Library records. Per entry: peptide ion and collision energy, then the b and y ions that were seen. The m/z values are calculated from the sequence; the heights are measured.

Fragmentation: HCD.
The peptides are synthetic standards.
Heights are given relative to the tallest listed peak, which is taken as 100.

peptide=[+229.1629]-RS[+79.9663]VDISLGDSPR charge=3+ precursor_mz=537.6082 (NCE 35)
(175.1190;17) y1
(193.6393;6) b1++
(272.1717;6) y2
(277.1385;23) b2++
(359.2037;43) y3
(384.1862;100) b4++
(386.2713;2) b1
(440.7282;13) b5++
(474.2307;3) y4
(484.2442;4) b6++
(531.2521;29) y5
(540.7863;1) b7++
(626.8104;9) b9++
(644.3362;14) y6
(731.3682;24) y7
(767.3651;2) b4
(844.4523;21) y8
(959.4792;4) y9
(1058.5476;3) y10

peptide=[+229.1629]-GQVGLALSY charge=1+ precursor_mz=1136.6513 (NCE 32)
(269.1132;2) y2
(287.1917;6) b1
(415.2502;38) b2
(514.3187;34) b3
(571.3401;49) b4
(684.4242;77) b5
(755.4613;100) b6
(868.5453;55) b7
(955.5774;34) b8

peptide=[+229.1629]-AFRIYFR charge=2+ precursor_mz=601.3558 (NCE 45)
(175.1190;100) y1
(301.2073;86) b1
(322.1874;12) y2
(440.7657;4) b5++
(448.2757;31) b2
(485.2507;12) y3
(598.3348;18) y4
(604.3768;12) b3
(717.4609;6) b4

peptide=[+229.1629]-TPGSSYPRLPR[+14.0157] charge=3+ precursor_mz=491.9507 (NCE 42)
(189.1346;35) y1
(286.1874;17) y2
(326.7163;12) y5++
(331.2179;49) b1
(399.2714;15) y3
(408.2480;5) y6++
(451.7640;3) y7++
(485.2921;18) b3
(495.2800;3) y8++
(523.7907;6) y9++
(538.2903;5) b8++
(572.3242;100) b4
(652.4253;3) y5
(659.3562;46) b5
(815.4886;1) y6
(822.4195;5) b6
(1143.6270;2) y10

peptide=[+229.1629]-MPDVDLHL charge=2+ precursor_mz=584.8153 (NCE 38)
(269.1608;70) y2
(361.2107;50) b1
(382.2449;11) y3
(497.2718;2) y4
(519.2680;4) b7++
(573.2904;30) b3
(596.3402;2) y5
(672.3588;6) b4
(787.3857;100) b5
(808.4199;2) y7
(900.4698;27) b6

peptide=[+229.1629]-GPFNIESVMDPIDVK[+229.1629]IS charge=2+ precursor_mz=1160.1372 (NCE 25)
(287.1917;5) b1
(531.3129;4) b3
(576.3918;18) y3
(645.3558;6) b4
(675.4603;50) y4
(758.4398;17) b5
(790.4872;8) y5
(887.4824;14) b6
(974.5145;7) b7
(1000.6240;100) y7
(1017.0450;3) y16++
(1051.0739;37) b15++
(1073.5829;13) b8
(1107.6158;81) b16++
(1115.6510;13) y8
(1204.6234;9) b9
(1246.6914;12) y9
(1319.6503;52) b10
(1432.7919;5) y11
(1529.7871;2) b12
(1644.8141;6) b13

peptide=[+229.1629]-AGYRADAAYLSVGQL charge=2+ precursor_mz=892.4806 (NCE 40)
(132.1019;10) y1
(260.1605;6) y2
(301.2073;17) b1
(317.1819;5) y3
(358.2288;10) b2
(467.7508;21) b7++
(503.2694;52) b8++
(521.2921;16) b3
(584.8011;100) b9++
(641.3431;51) b10++
(677.3932;8) b4
(684.8591;48) b11++
(734.3933;4) b12++
(748.4304;5) b5
(762.9041;7) b13++
(863.4573;46) b6
(934.4944;9) b7
(1005.5315;20) b8
(1168.5948;28) b9
(1281.6790;6) b10
(1368.7109;10) b11
(1467.7793;2) b12
(1524.8008;3) b13